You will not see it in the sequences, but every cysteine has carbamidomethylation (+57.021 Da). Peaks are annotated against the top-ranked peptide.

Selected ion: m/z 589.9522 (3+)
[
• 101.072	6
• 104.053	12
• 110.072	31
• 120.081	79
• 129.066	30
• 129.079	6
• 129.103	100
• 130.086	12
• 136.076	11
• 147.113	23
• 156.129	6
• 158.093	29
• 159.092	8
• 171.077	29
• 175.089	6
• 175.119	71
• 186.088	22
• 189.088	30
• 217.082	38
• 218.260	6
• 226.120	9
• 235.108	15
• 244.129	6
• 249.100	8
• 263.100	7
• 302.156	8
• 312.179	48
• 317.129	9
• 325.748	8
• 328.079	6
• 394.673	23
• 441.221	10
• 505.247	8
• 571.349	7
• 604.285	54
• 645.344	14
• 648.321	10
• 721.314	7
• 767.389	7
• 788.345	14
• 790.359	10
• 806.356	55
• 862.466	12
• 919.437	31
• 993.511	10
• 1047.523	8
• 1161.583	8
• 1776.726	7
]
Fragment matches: y1+ = 175.12, y2+ = 312.18, y3+ = 441.22, y4+ = 604.29, y5+ = 806.36, y6+ = 919.44, y7+ = 1047.52, y8+ = 1161.58, y9++ = 645.34, b2+ = 217.08, b6+ = 721.31, y1-NH3+ = 158.09, y5-H2O+ = 788.35, y5-H2O++ = 394.67, y11-H2O++ = 767.39, a2+ = 189.09, int DK = 244.13, immonium H = 110.07, immonium F = 120.08, immonium Y = 136.08, immonium W = 159.09
Peptide call: TDFDKNKIW[+15.9949]YEHR
Chance of being right: 75%
Next best: other, probability 25%

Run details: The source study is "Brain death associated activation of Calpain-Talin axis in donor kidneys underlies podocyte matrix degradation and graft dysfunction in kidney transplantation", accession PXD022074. Origin (species): Homo sapiens. Sample details: run type: fraction series; material: kidney cortex biopsy, pooled; fraction: gel slice 14. Digest: trypsin. Acquisition was done on Q Exactive HF.